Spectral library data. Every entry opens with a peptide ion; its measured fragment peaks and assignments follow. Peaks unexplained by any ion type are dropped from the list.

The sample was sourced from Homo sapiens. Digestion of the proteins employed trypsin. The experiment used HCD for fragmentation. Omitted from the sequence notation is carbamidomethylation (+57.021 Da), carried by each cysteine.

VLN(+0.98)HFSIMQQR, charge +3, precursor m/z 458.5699
120.081 22 immonium F
158.092 6 y1-NH3
173.128 30 int(SI-CO)
175.118 22 y1
185.164 36 a2
201.123 9 int(SI)
213.159 7 b2
225.097 38 int(N(+0.98)H-CO)
253.092 20 int(N(+0.98)H)
257.138 5 int(HF-CO)
285.133 9 int(HF)
286.149 5 y2-NH3
303.176 6 y2
338.182 4 y5 2+
366.176 17 int(LN(+0.98)H)
400.159 7 int(N(+0.98)HF)
414.209 4 y3-NH3
431.234 20 y3
487.192 5 int(N(+0.98)HFS)
513.246 4 int(LN(+0.98)HF)
523.762 17 y8 2+
562.275 41 y4
572.268 17 y9-H2O 2+
581.273 9 y9 2+
628.813 12 y10-H2O 2+
637.814 9 y10 2+
675.359 19 y5
762.388 85 y6
909.457 100 y7
How sure: 0.99